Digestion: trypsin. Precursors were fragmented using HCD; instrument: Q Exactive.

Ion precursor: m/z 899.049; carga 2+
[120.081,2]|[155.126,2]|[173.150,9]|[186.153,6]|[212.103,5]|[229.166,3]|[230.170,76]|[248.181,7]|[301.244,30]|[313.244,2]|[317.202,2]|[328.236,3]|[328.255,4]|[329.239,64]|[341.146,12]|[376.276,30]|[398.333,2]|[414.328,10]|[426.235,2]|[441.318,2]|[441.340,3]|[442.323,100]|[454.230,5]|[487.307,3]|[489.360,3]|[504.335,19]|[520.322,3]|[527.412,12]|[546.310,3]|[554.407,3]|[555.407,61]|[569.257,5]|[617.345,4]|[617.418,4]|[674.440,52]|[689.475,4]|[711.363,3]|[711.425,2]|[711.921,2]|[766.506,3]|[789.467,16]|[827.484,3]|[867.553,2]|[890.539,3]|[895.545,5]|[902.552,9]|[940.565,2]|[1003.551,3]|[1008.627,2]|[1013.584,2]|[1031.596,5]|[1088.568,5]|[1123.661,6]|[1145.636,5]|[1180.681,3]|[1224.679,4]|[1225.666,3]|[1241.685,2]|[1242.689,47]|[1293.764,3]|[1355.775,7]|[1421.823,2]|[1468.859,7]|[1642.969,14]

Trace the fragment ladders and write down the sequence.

From precursor m/z 899.049 and charge 2+, the neutral mass comes to 1796.083 Da.

In the y series, reading runs from the C-terminus and begins at water plus a proton (19.018):
y1 376.276: +357.258 = K(+229.16)
y2 504.335: +128.059 = Q
y3 617.418: +113.083 = L/I
y4 674.440: +57.022 = G
y5 789.467: +115.027 = D
y6 902.552: +113.085 = L/I
y7 1031.596: +129.044 = E
y8 1145.636: +114.040 = N
y9 1242.689: +97.053 = P
y10 1355.775: +113.086 = L/I
y11 1468.859: +113.084 = L/I
Gap between the last y ion and the whole peptide (MH+): 328.23 = V with the terminal +229.16

b series, reading in from the N-terminus, initial value a proton (1.007):
b1 329.239: +328.232 = V with the terminal +229.16
b2 442.323: +113.084 = L/I
b3 555.407: +113.084 = L/I
b5 766.506: +211.099 = a gap that could be N + P
b6 895.545: +129.039 = E
b7 1008.627: +113.082 = L/I
b8 1123.661: +115.034 = D
b9 1180.681: +57.020 = G
b10 1293.764: +113.083 = L/I
b11 1421.823: +128.059 = Q
Beyond the last b ion, up to the whole peptide (MH+, less water): 357.26 = K(+229.16)

Matched peptide: [TMT6plex]-VLLPNEIDGLQK[TMT6plex]. Calculated mass: 1796.081 Da. Telling L from I takes more than these masses.

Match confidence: 99%
Peak identities:
y1+	376.276
y2+	504.335
y3+	617.418
y4+	674.440
y5+	789.467
y6+	902.552
y7+	1031.596
y8+	1145.636
y9+	1242.689
y10+	1355.775
y11+	1468.859
b1+	329.239
b2+	442.323
b3+	555.407
b5+	766.506
b6+	895.545
b7+	1008.627
b8+	1123.661
b9+	1180.681
b10+	1293.764
b11+	1421.823
y2-NH3+	487.307
y7-H2O+	1013.584
y9-H2O+	1224.679
y9-NH3+	1225.666
a1+	301.244
a2+	414.328
a3+	527.412
a6+	867.553
parent-NH3++	890.539
internal PN	212.103
internal PNE	341.146
internal LPNE	454.230
internal PNEID	569.257
whole tag	230.170